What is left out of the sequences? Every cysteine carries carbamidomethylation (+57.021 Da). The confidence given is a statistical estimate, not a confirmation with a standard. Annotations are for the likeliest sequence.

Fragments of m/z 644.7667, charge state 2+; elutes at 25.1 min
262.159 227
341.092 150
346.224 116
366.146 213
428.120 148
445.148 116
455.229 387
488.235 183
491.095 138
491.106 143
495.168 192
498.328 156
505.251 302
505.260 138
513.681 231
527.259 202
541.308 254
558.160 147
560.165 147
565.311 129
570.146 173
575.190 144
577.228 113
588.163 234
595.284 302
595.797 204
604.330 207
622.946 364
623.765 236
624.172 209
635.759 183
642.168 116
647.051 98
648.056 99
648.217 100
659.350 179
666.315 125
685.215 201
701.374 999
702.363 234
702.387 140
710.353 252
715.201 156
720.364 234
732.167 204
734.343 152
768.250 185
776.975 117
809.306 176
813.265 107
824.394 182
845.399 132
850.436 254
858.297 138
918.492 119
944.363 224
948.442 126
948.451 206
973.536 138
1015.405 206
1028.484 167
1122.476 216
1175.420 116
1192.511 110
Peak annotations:
- y4, 505.25
- y5 +V, 604.33
- y6 +P, 701.37
- y8 +SC, 948.44
- b2 +PY(+79.97), 341.09
- b3 +S, 428.12
- b4 +C, 588.16
- b5 +P, 685.22
- y4-NH3, 488.24
- b4-H2O, 570.15
- prec-H2O++, 635.76
- internal-Y(+79.97)SC, 491.11
Sequences that fit:
#1 PY(+79.97)SCPVCGLR | 99%
Chemical formula: C51H82N15O18PS2
Calculated mass: 1287.5141 Da
Explained intensity: 25%
Cleavages seen: 5 of 9
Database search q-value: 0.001
Protein match: POZ-, AT hook-, and zinc finger-containing protein 1 (PATZ1, Q9HBE1)
Protein positions: 382-391
Species: Homo sapiens
Observed mass: 1287.519 Da
Stretches of unproven order: P1-Y2, C7-R10

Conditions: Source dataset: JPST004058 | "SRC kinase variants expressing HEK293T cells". The sample was taken from Homo sapiens. Conditions of this sample: strain: HEK293T; material: cell lysate; extract: TiO2 phosphopeptide enrichment. Digestion: trypsin.